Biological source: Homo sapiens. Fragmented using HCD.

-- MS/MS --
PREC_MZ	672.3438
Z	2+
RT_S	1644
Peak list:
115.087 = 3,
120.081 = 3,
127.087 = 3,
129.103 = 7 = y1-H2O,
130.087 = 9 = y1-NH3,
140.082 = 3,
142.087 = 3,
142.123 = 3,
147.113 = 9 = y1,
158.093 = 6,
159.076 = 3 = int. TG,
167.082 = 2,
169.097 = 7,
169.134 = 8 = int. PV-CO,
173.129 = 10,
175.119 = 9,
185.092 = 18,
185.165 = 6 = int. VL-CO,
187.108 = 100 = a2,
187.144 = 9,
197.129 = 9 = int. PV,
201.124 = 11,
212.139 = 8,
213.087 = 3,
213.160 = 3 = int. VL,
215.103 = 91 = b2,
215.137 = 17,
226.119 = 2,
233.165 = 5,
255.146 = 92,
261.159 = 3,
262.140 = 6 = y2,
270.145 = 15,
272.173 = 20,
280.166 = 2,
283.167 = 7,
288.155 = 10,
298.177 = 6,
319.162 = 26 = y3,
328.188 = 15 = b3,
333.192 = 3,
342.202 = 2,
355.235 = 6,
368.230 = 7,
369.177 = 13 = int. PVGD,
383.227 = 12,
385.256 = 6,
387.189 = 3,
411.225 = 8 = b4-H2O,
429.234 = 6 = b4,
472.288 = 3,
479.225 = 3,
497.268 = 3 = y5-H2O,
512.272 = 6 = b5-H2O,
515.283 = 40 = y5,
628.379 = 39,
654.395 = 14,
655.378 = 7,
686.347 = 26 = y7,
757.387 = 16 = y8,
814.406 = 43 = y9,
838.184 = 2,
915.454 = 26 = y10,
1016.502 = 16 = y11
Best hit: DVLTTGAGNPVGDK
Posterior probability: 0.99
Molecular formula: C56H94N16O22
Backbone bonds with an ion: 10 of 13